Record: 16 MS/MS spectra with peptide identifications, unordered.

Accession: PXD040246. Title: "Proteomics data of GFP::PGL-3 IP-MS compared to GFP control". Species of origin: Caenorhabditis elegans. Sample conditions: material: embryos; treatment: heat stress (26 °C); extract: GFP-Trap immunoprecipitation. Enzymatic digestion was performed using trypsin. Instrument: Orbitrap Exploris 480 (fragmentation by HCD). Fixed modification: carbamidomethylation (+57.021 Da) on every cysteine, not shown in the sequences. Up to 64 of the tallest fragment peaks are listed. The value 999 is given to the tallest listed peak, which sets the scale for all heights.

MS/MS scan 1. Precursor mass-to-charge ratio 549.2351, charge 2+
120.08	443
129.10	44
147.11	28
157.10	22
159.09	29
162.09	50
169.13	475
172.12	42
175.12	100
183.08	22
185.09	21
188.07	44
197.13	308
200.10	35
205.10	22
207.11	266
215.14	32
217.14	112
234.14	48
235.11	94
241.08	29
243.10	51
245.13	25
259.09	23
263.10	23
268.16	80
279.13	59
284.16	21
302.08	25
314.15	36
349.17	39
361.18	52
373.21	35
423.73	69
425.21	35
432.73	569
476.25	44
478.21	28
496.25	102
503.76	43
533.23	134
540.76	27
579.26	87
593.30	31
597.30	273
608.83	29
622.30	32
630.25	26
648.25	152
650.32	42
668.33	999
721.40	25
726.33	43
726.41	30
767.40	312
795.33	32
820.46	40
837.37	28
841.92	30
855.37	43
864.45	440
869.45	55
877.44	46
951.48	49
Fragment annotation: 147.11: y1 +K, 234.14: y2 +S, 349.17: y3 +D, 478.21: y4 +E, 579.26: y5 +T, 726.33: y6 +F, 855.37: y7 +E, 243.10: b2 +(ac)-AE, 129.10: y1-H2O, 837.37: y7-H2O, 120.08: imm F
Proposed sequence: (ac)-AEEFTEDSK
Match confidence: 90%

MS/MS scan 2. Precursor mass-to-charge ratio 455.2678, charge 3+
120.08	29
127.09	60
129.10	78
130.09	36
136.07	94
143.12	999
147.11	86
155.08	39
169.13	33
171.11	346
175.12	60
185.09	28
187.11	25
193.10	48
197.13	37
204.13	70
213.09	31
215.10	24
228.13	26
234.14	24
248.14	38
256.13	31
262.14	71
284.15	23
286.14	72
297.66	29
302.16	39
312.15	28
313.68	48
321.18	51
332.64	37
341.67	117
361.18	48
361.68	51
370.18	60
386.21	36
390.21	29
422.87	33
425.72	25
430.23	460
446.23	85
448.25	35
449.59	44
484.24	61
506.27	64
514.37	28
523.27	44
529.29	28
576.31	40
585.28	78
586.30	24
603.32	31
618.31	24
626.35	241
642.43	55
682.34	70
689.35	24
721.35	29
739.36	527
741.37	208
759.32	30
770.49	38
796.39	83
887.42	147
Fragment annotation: 175.12: y1 +R, 514.37: y4 +ILL, 642.43: y5 +Q, 770.49: y6 +Q, 386.21: b3 +RTQ, 523.27: b4 +H, 262.14: b4 2+, 297.66: b5 2+ +A, 361.68: b6 2+ +Q, 425.72: b7 2+ +Q, 449.59: precursor-NH3 3+
Proposed sequence: RTQHAQQILLR
Match confidence: 90%

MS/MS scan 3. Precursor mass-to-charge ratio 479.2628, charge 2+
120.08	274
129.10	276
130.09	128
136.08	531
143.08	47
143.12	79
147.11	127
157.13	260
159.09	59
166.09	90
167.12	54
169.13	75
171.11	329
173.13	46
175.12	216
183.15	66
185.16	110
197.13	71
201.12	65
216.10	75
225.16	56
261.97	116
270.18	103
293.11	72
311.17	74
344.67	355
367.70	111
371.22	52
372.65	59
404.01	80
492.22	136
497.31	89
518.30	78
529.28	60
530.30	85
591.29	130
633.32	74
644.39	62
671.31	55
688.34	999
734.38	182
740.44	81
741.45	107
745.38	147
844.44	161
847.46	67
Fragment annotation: 147.11: y1 +K, 492.22: y4 +NCA, 591.29: y5 +V, 688.34: y6 +P, 344.67: y6 2+, 844.44: y8 +GV, 171.11: b2 +IG, 270.18: b3 +V, 129.10: y1-H2O, 130.09: y1-NH3, 201.12: y2-NH3, 671.31: y6-NH3, 143.12: a2, 169.13: int(VP-CO), 197.13: int(VP)
Proposed sequence: IGVPVNCAK
Match confidence: 99%

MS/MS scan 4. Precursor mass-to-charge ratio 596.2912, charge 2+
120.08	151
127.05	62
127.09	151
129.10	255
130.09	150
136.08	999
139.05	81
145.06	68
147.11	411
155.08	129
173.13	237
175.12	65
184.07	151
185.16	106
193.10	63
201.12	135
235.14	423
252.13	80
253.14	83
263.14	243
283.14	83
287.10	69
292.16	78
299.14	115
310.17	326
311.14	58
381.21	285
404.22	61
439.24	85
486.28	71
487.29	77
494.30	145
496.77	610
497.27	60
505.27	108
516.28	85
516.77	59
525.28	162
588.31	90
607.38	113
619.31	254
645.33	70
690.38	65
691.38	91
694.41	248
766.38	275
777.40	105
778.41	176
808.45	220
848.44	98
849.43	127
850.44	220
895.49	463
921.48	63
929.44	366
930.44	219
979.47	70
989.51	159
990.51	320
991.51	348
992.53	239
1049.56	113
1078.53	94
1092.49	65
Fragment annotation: 175.12: y1 +R, 404.22: y4 +ATG, 505.27: y5 +T, 253.14: y5 2+, 619.31: y6 +N, 766.38: y7 +F, 929.44: y8 +Y, 1092.49: y9 +Y, 263.14: b2 +VY, 235.14: a2, 120.08: imm F, 136.08: imm Y
Proposed sequence: VYYFNTATGR
Match confidence: 99%

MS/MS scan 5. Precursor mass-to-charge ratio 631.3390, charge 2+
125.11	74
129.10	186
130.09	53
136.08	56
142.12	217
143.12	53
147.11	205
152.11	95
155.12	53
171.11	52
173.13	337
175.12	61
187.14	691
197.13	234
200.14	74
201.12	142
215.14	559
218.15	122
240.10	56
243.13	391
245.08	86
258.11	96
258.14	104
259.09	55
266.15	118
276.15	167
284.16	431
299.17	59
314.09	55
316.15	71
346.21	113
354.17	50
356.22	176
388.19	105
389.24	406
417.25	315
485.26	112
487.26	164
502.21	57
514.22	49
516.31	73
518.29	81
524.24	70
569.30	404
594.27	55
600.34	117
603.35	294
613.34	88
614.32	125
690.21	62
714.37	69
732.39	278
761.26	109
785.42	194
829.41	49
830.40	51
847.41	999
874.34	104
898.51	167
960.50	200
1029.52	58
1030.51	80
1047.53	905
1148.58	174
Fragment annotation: 147.11: y1 +K, 218.15: y2 +A, 346.21: y3 +Q, 417.25: y4 +A, 516.31: y5 +V, 603.35: y6 +S, 732.39: y7 +E, 847.41: y8 +D, 960.50: y9 +I, 1047.53: y10 +S, 1148.58: y11 +T, 215.14: b2 +LT, 129.10: y1-H2O, 130.09: y1-NH3, 200.14: y2-H2O, 201.12: y2-NH3, 714.37: y7-H2O, 829.41: y8-H2O, 1029.52: y10-H2O, 197.13: b2-H2O, 284.16: b3-H2O, 187.14: a2, 143.12: int(VA-CO), 171.11: int(VA), 245.08: int(DE), 258.14: int(SVA), 299.17: int(VAQ), 316.15: int(SID)
Proposed sequence: LTSIDESVAQAK
Match confidence: 90%

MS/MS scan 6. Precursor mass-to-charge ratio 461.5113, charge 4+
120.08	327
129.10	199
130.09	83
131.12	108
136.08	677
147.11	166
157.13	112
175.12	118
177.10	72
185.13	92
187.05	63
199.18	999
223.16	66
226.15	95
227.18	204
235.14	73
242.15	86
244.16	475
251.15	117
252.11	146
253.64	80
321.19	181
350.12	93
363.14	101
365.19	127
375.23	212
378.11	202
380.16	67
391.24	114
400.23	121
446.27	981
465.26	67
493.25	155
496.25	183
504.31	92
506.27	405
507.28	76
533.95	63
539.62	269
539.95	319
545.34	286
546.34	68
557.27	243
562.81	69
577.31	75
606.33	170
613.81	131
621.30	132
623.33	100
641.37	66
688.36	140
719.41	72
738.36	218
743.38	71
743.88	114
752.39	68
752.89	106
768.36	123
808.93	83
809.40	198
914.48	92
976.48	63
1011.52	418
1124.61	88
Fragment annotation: 147.11: y1 +K, 244.16: y2 +P, 391.24: y3 +F, 504.31: y4 +L, 641.37: y5 +H, 321.19: y5 2+, 400.23: y7 2+ +SA, 914.48: y8 +D, 1011.52: y9 +P, 506.27: y9 2+, 1124.61: y10 +L, 562.81: y10 2+, 688.36: y12 2+ +NH, 752.39: y13 2+ +Q, 808.93: y14 2+ +I, 539.62: y14 3+, 577.31: y15 3+ +I, 227.18: b2 +II, 719.41: b6, 533.95: b14 3+, 129.10: y1-H2O, 130.09: y1-NH3, 226.15: y2-H2O, 743.38: y13-H2O 2+, 743.88: y13-NH3 2+, 199.18: a2, 223.16: int(HL-CO), 242.15: int(IQ), 251.15: int(HL), 252.11: int(NH), 365.19: int(NHL), 380.16: int(QNH), 493.25: int(IQNH), 621.30: int(PDSAHL), 120.08: imm F, 539.95: y14 3+ isotope, 752.89: y13 2+ isotope
Proposed sequence: IIIQNHLPDSAHLFPK
Match confidence: 99%

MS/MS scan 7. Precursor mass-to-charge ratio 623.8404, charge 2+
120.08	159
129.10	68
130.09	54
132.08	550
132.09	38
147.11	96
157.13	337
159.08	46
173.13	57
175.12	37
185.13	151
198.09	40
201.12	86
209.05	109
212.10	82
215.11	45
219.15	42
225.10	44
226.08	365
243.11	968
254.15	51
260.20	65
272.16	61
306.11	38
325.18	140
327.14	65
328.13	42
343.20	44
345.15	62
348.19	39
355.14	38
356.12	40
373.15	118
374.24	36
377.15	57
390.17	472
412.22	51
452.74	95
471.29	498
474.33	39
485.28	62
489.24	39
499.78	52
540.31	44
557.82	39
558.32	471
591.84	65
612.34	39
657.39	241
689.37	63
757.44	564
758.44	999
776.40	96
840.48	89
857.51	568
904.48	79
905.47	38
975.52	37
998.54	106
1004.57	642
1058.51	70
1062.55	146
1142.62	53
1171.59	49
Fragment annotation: 147.11: y1 +K, 260.20: y2 +I, 374.24: y3 +N, 471.29: y4 +P, 558.32: y5 +S, 657.39: y6 +V, 758.44: y7 +T, 857.51: y8 +V, 1004.57: y9 +F, 243.11: b2 +NQ, 390.17: b3 +F, 489.24: b4 +V, 129.10: y1-H2O, 130.09: y1-NH3, 540.31: y5-H2O, 840.48: y8-NH3, 557.82: y10-H2O 2+, 225.10: b2-H2O, 226.08: b2-NH3, 373.15: b3-NH3, 215.11: a2, 173.13: int(VT-CO), 201.12: int(VT), 212.10: int(PN), 325.18: int(PNI), 348.19: int(FVT), 412.22: int(SPNI), 120.08: imm F
Proposed sequence: NQFVTVSPNIK
Match confidence: 99%

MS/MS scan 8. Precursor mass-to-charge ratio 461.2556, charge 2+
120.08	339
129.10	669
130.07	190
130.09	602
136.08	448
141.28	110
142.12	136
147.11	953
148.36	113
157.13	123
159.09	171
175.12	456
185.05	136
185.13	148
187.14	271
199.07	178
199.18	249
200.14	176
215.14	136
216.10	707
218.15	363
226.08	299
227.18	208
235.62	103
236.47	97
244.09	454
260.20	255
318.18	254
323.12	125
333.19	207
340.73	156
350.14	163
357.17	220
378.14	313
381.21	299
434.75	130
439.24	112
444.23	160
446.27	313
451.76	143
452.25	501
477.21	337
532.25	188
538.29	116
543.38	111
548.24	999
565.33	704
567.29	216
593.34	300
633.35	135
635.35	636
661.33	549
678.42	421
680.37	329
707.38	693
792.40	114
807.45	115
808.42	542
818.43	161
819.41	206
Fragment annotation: 147.11: y1 +K, 218.15: y2 +A, 381.21: y3 +Y, 452.25: y4 +A, 565.33: y5 +L, 678.42: y6 +L, 244.09: b2 +NE, 357.17: b3 +L, 129.10: y1-H2O, 130.09: y1-NH3, 200.14: y2-H2O, 226.08: b2-H2O, 216.10: a2, 136.08: imm Y
Proposed sequence: NELLAYAK
Match confidence: 99%

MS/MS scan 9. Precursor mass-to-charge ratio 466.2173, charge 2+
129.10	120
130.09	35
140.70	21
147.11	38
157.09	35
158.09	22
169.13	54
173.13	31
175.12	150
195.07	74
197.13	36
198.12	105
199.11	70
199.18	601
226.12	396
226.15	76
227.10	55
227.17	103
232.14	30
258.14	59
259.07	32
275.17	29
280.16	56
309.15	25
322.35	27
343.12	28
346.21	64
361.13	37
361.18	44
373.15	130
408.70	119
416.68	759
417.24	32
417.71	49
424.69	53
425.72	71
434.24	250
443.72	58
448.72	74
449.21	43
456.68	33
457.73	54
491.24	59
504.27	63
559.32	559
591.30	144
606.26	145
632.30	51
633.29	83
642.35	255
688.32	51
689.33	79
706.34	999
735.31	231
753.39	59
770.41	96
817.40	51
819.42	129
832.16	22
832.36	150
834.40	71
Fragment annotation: 175.12: y1 +R, 232.14: y2 +G, 491.24: y4 +CV, 606.26: y5 +D, 735.31: y6 +E, 832.36: y7 +P, 416.68: y7 2+, 197.13: b2 +VP, 158.09: y1-NH3, 169.13: a2
Proposed sequence: VPEDCVGR
Match confidence: 99%

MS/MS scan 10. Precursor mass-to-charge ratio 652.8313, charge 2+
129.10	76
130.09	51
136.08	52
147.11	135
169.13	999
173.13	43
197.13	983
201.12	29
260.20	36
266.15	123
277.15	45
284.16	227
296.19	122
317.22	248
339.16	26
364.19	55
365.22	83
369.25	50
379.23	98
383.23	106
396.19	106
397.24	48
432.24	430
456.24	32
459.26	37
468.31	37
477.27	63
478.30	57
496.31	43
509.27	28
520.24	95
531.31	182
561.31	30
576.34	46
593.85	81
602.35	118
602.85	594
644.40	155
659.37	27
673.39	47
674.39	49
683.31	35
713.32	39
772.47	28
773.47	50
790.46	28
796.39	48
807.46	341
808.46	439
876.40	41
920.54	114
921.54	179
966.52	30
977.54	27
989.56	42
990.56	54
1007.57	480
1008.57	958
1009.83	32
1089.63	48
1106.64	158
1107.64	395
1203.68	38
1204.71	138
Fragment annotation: 147.11: y1 +K, 520.24: y4 +PM(ox)E, 683.31: y5 +Y, 796.39: y6 +L, 339.16: b3 +(pyro)-QNL, 396.19: b4 +G, 509.27: b5 +L, 129.10: y1-H2O, 130.09: y1-NH3, 456.24: y4-CH4SO, 136.08: imm Y
Proposed sequence: (pyro)-QNLGLLYPM(ox)EK
Match confidence: 90%

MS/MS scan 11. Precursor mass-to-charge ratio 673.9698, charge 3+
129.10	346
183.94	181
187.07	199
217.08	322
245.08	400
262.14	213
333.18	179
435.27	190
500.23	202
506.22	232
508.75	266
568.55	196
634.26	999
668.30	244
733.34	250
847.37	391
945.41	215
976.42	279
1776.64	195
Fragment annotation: 262.14: y2 +DK, 333.18: y3 +A, 634.26: y6 +ADD, 733.34: y7 +V, 847.37: y8 +N, 976.42: y9 +E, 245.08: b2 +DE, 945.41: b8, 129.10: y1-H2O, 217.08: a2, 668.30: precursor-NH3 3+, 187.07: int(EG)
Proposed sequence: DEEKKEGEVENVADDADK
Match confidence: 90%

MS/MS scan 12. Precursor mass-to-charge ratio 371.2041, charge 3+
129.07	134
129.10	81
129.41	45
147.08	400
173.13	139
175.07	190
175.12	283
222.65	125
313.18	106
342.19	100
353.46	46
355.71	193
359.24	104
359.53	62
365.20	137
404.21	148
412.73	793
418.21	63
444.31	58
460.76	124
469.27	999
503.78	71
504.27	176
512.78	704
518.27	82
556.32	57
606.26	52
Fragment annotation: 175.12: y1 +R, 444.31: y3 +LR, 222.65: y3 2+, 355.71: y5 2+ +HE, 412.73: y6 2+ +N, 469.27: y7 2+ +L, 313.18: y7 3+, 512.78: y8 2+ +S, 342.19: y8 3+, 175.07: b2 +SS, 556.32: y4-NH3, 404.21: y6-NH3 2+, 460.76: y7-NH3 2+, 503.78: y8-H2O 2+, 504.27: y8-NH3 2+, 147.08: a2, 365.20: precursor-H2O 3+
Proposed sequence: SSLNHELRR
Match confidence: 99%

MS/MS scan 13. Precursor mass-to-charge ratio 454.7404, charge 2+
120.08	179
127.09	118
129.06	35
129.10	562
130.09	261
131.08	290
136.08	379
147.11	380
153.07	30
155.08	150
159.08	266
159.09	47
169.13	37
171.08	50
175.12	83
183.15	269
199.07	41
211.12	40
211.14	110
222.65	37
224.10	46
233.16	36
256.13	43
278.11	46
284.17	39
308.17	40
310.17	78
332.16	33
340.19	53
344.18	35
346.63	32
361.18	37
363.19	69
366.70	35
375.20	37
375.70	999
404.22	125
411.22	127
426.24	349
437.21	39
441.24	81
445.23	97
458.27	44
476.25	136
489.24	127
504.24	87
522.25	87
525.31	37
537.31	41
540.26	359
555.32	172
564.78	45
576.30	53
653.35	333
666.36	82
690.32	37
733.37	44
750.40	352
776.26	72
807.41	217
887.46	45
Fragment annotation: 147.11: y1 +K, 310.17: y2 +Y, 411.22: y3 +T, 540.26: y4 +E, 653.35: y5 +I, 750.40: y6 +P, 375.70: y6 2+, 807.41: y7 +G, 404.22: y7 2+, 159.08: b2 +TG, 256.13: b3 +P, 129.10: y1-H2O, 130.09: y1-NH3, 522.25: y4-H2O, 733.37: y6-NH3, 366.70: y6-H2O 2+, 131.08: a2, 127.09: int(GP-CO), 155.08: int(GP), 183.15: int(PI-CO), 211.14: int(PI), 340.19: int(PIE), 344.18: int(IET), 441.24: int(PIET), 136.08: imm Y
Proposed sequence: TGPIETYK
Match confidence: 99%

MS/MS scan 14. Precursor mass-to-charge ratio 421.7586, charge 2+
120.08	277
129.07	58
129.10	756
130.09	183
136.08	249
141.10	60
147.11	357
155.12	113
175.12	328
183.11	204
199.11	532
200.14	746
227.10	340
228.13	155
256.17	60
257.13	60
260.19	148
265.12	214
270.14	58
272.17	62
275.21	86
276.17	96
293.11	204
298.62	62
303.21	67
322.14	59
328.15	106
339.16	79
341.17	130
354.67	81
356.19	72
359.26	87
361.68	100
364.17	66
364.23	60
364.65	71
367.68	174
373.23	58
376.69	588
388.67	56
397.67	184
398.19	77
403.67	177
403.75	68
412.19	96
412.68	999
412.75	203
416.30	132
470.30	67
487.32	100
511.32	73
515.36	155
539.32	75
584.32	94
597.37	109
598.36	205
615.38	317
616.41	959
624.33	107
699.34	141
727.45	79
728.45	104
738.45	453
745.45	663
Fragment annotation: 147.11: y1 +K, 260.19: y2 +L, 359.26: y3 +V, 487.32: y4 +Q, 615.38: y5 +Q, 728.45: y6 +L, 228.13: b2 +NL, 356.19: b3 +Q, 129.10: y1-H2O, 130.09: y1-NH3, 470.30: y4-NH3, 598.36: y5-NH3, 339.16: b3-NH3, 200.14: a2, 412.75: precursor-H2O 2+
Proposed sequence: NLQQVLK
Match confidence: 99%

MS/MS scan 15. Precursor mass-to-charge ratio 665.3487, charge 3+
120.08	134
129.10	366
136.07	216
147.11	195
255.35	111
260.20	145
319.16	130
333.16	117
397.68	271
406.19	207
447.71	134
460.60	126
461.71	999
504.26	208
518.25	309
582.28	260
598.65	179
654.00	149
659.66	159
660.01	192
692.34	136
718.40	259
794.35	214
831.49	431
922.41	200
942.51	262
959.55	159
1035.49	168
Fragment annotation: 147.11: y1 +K, 260.20: y2 +L, 504.26: y4 +DE, 718.40: y6 +TL, 831.49: y7 +L, 333.16: b5 2+, 794.35: b6 +E, 397.68: b6 2+, 922.41: b7 +Q, 461.71: b7 2+, 1035.49: b8 +L, 518.25: b8 2+, 582.28: b9 2+ +Q, 129.10: y1-H2O, 942.51: y8-NH3
Proposed sequence: HRDQQEQLQLTLDELK
Match confidence: 99%

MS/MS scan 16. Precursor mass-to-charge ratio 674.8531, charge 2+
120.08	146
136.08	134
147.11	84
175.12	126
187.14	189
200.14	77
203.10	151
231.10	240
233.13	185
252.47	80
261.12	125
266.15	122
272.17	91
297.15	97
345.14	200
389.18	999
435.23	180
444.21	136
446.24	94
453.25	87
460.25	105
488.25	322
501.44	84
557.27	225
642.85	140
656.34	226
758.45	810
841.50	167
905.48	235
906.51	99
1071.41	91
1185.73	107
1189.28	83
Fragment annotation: 175.12: y1 +R, 272.17: y2 +P, 435.23: y3 +Y, 758.45: y6 +PLI, 905.48: y7 +M(ox), 453.25: y7 2+, 231.10: b2 +TE, 345.14: b3 +N, 444.21: b4 +V, 203.10: a2, 642.85: precursor-CH4SO 2+, 136.08: imm Y
Proposed sequence: TENVM(ox)PLIYPR
Match confidence: 99%